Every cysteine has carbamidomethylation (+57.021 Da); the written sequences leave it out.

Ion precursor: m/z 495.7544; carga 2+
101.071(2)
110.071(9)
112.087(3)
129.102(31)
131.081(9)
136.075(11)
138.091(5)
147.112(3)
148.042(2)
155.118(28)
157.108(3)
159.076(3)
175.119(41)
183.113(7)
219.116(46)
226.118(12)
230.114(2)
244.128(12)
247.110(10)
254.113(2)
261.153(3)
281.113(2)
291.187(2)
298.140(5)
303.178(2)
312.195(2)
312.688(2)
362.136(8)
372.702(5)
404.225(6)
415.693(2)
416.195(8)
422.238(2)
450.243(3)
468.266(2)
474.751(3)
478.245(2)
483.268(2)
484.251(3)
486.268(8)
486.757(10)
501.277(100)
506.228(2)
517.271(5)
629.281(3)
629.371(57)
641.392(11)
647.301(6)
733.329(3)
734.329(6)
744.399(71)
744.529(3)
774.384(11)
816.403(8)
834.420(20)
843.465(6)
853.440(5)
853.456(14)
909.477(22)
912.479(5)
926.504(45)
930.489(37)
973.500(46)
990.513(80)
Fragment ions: 175.12: y1 | 303.18: y2 | 404.23: y3 | 501.28: y4 | 629.37: y5 | 744.40: y6 | 372.70: y6²⁺ | 843.47: y7 | 422.24: y7²⁺ | 247.11: b2 | 362.14: b3 | 157.11: y1-H2O | 483.27: y4-H2O | 484.25: y4-NH3 | 183.11: b2-CH4SO | 298.14: b3-CH4SO | 219.12: a2 | 230.11: internal TQ | 244.13: internal DK | 101.07: Q immonium | 112.09: R-NH3 immonium
Rank 1: M(ox)VDKPTQR, confident
Theoretical neutral mass: 989.4964 Da
Precursor error: -2.2 ppm
Intensity explained: 44%
Backbone bonds with an ion: 7 of 7
From protein: Granulysin (GNLY, P22749)
Location: 79-86
Protein's organism: Homo sapiens
Order taken from the database: none

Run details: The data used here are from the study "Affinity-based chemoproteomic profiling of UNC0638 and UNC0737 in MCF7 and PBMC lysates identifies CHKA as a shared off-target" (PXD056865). The sample comes from Homo sapiens. Recorded for this sample: strain: peripheral blood mononuclear cells; material: whole cell lysate; extract: affinity pull-down on immobilised UNC0965 (biotinylated UNC0638). The peptides result from digestion with trypsin. Measurements were performed with Q Exactive as the instrument. Fragment m/z values are singly charged equivalents where a charge could be assigned, and as recorded otherwise.